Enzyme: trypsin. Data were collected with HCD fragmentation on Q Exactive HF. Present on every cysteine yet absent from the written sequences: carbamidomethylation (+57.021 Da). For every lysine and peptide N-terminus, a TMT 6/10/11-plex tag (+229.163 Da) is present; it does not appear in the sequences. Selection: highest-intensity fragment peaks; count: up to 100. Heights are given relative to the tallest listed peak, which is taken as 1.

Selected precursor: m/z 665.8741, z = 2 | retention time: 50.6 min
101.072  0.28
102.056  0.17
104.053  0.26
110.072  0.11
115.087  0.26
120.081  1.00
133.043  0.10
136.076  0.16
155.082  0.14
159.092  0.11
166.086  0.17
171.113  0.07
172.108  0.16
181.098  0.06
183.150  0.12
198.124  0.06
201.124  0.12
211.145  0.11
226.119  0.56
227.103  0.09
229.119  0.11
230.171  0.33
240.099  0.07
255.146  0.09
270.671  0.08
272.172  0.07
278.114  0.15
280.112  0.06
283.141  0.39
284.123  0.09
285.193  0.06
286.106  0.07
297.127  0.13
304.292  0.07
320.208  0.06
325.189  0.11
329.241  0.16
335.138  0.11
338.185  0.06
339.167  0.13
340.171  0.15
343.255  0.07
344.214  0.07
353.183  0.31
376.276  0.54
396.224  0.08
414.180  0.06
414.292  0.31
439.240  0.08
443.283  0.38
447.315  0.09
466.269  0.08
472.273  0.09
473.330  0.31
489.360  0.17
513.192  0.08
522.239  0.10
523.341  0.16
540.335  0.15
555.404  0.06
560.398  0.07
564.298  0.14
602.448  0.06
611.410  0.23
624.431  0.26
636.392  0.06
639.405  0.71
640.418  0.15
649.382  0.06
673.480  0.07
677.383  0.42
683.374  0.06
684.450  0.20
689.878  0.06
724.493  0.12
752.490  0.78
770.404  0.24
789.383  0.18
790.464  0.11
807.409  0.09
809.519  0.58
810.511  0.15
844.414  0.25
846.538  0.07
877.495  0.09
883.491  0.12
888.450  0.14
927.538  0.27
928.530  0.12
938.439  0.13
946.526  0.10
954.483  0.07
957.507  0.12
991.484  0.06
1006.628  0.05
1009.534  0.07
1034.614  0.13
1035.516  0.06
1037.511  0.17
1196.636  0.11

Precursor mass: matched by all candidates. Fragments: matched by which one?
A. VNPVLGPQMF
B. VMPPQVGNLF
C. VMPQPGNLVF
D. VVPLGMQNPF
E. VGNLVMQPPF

A, peptide VNPVLGPQMF.

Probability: 99%
Assigned peaks:
- 120.081: imm(F)
- 752.490: b5
- 639.405: b4
- 283.141: internal GPQ
- 443.283: b2
- 230.171: intact tag
- 101.072: imm(Q)
- 104.053: imm(M)
- 611.410: a4
- 166.086: y1
- 329.241: b1
- 540.335: b3
- 1034.614: b8
- 297.127: y2
- 724.493: a5
- 522.239: y4
- 396.224: internal LGPQ
- 414.180: internal GPQM
- 1006.628: a8